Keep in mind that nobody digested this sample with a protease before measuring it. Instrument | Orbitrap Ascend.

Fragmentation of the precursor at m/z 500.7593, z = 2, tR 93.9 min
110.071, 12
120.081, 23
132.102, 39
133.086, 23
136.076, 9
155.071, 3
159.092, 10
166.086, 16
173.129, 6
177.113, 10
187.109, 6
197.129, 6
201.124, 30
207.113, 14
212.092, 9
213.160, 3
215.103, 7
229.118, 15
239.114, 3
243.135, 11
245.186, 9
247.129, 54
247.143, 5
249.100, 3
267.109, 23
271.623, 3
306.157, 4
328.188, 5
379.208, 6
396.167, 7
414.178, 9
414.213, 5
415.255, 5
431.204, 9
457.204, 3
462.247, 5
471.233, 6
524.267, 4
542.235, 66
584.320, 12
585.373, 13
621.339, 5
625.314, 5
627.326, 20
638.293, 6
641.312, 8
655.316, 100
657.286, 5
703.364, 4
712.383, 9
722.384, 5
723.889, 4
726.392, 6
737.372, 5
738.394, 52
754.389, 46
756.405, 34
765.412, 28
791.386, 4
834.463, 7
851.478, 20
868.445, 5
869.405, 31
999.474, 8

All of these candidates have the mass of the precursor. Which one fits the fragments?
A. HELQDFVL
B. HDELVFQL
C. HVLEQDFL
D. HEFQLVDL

Answer: D, HEFQLVDL. b and y ion matches: 3 for A, 2 for B, 2 for C and 9 for D.

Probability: 99%
Assignments:
immonium H: 110.071
immonium F: 120.081
y1: 132.102
internal-VD-CO: 187.109
internal-LV: 213.160
internal-VD: 215.103
y2-H2O: 229.118
a2: 239.114
y2: 247.129
b2-H2O: 249.100
b2: 267.109
b4^2+: 271.623
y3-H2O: 328.188
b3-H2O: 396.167
b3: 414.178
b4: 542.235
a5: 627.326
b5-NH3: 638.293
b5: 655.316
a6: 726.392
b6: 754.389
b7: 869.405